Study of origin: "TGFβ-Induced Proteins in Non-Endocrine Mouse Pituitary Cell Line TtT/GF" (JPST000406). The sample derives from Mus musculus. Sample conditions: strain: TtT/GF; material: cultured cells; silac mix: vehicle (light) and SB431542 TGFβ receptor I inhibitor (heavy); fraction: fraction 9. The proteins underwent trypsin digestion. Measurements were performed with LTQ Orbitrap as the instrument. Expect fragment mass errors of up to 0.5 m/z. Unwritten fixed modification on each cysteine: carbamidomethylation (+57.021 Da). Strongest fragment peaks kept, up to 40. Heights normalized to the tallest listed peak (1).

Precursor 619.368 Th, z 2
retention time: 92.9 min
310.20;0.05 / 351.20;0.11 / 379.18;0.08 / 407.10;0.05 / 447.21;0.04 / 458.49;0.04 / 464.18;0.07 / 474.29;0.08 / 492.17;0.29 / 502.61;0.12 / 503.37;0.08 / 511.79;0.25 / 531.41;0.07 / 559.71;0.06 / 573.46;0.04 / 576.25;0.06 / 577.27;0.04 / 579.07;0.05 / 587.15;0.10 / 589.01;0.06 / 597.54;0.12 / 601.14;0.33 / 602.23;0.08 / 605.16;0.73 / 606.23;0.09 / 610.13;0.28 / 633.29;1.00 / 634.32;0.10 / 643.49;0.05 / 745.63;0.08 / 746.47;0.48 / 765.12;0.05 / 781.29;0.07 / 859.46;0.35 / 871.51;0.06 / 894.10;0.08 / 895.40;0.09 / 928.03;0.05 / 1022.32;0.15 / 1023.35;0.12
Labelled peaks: {"y2": 310.20, "a4": 351.20, "b4": 379.18, "a5": 464.18, "b5-H2O": 474.29, "b5": 492.17, "y8²⁺": 511.79, "b6-H2O": 587.15, "b6": 605.16, "b6 13C": 606.23, "prec-H2O²⁺": 610.13, "y5": 633.29, "y5 13C": 634.32, "y6": 746.47, "y7": 859.46, "y8": 1022.32, "y8 13C": 1023.35}
Sequence: SGAYLIPLLER[+6.0201] (99%)
Modifications: a heavy SILAC label on R11; Chemical formula: C51[13C]6H94N14O16; Calculated mass: 1236.7174 Da; Explained intensity: 71%; Cleavages seen: 5 of 10; Protein: Probable ATP-dependent RNA helicase DDX6 (Ddx6, P54823); Observed mass: 1236.721 Da